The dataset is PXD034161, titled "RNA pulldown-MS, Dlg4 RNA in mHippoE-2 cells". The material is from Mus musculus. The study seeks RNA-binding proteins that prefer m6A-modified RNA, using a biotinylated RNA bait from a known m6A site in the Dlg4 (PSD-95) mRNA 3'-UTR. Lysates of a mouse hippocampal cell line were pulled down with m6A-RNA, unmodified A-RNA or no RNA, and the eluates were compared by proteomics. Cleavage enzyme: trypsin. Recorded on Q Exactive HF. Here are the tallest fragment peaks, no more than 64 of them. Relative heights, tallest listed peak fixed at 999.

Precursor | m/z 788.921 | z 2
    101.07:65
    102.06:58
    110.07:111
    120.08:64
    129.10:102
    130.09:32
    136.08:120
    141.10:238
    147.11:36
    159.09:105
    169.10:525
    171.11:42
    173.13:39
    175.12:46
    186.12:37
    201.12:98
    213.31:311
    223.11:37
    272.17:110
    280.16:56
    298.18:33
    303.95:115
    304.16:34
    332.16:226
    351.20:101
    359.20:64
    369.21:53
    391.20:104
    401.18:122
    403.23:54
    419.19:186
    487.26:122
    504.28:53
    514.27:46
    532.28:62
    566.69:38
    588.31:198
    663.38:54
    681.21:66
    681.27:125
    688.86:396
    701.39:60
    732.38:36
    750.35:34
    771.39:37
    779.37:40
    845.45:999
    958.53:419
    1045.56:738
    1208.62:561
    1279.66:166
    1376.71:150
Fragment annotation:
175.12  y1
272.17  y2
359.20  y3
487.26  y5
588.31  y6
701.39  y7
845.45  y9
958.53  y10
1045.56  y11
1208.62  y12
1279.66  y13
1376.71  y14
688.86  y14²⁺
201.12  b2
298.18  b3
369.21  b4
532.28  b5
280.16  b3-H2O
351.20  b4-H2O
514.27  b5-H2O
771.39  b8-H2O
173.13  a2
504.28  a5
141.10  internal PA-CO
169.10  internal PA
171.11  internal LG
332.16  internal PAY
419.19  internal SPAY
136.08  imm(Y)
Interpretation: LSPAYSLGSLTGASPR
Confidence in the match: very high
Next best: n/a
Modified residues: none | Formula: C69H113N19O23 | Share of listed intensity explained: 77% | From protein: Pleckstrin homology-like domain family B member 1 (Phldb1, Q6PDH0) | Organism: Mus musculus